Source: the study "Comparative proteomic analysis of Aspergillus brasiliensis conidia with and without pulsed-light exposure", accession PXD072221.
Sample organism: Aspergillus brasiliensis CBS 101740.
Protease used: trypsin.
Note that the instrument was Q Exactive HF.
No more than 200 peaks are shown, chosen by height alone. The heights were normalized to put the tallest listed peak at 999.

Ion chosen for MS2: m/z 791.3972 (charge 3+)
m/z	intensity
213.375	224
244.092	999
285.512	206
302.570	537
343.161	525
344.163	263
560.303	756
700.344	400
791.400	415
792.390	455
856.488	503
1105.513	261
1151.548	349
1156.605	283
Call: NEVAVEFALGGEGNEPAKPAGSTK, probability 0.90
Mods: none
Monoisotopic mass: 2371.1656 Da
Share of listed intensity explained: 67%
Bond coverage: 6 of 23
From protein: FACT complex subunit POB3 (ASPBRDRAFT_175437, A0A1L9UL43)
Protein positions: 140-163
Neutral mass: 2371.170 Da
Ions assigned: 244.092 b2, 343.161 b3, 344.163 b3 iso1, 560.303 y6, 700.344 y15²⁺, 791.400 precursor³⁺, 856.488 y9, 1156.605 y12